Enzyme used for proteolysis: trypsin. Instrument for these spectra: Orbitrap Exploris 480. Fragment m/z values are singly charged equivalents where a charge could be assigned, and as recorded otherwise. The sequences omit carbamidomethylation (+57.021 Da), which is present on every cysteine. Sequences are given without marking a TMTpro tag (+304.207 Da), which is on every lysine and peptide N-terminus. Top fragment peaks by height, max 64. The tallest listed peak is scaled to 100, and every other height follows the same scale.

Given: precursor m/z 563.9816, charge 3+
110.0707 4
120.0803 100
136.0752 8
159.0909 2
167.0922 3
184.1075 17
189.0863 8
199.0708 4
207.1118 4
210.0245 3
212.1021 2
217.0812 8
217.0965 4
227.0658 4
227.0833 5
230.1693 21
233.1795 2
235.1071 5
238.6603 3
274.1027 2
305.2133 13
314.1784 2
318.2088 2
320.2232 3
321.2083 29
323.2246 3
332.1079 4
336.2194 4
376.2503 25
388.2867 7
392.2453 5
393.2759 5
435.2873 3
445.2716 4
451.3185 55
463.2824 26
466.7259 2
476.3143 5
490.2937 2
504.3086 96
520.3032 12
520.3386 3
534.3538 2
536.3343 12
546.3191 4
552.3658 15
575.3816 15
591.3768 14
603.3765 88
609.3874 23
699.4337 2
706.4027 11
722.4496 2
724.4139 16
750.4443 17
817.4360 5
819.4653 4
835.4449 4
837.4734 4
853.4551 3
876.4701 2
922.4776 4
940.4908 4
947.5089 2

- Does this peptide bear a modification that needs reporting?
  No, there is none to report.

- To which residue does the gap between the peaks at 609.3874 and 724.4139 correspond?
  The gap amounts to 115.0265; the matching residue is aspartate (D) at residue mass 115.0269.

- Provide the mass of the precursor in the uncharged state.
  Subtract 1.00728 from the m/z and multiply the result by 3: 1688.923 Da.

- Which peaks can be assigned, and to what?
  y1 +K 451.3185
y2 +T 552.3658
y3 +G 609.3874
y4 +D 724.4139
y5 +E 853.4551
y6 +S 940.4908
b1 +A 376.2503
b2 +Q 504.3086
b3 +V 603.3765
b4 +F 750.4443
b5 +S 837.4734
y2-H2O 534.3538
y3-H2O 591.3768
y4-H2O 706.4027
y5-H2O 835.4449
y6-H2O 922.4776
b5-H2O 819.4653
a2 476.3143
a3 575.3816
a4 722.4496
int(SE-CO) 189.0863
int(SE-H2O) 199.0708
int(FS-CO) 207.1118
int(SE) 217.0812
int(FS-H2O) 217.0965
int(FS) 235.1071
int(DGT) 274.1027
int(SED) 332.1079
imm(F) 120.0803
tag ion 305.2133

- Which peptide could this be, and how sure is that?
  AQVFSEDGTK 0.99

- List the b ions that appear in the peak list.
  b1, b2, b3, b4 and b5.

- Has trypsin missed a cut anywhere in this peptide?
  Missed sites: 0.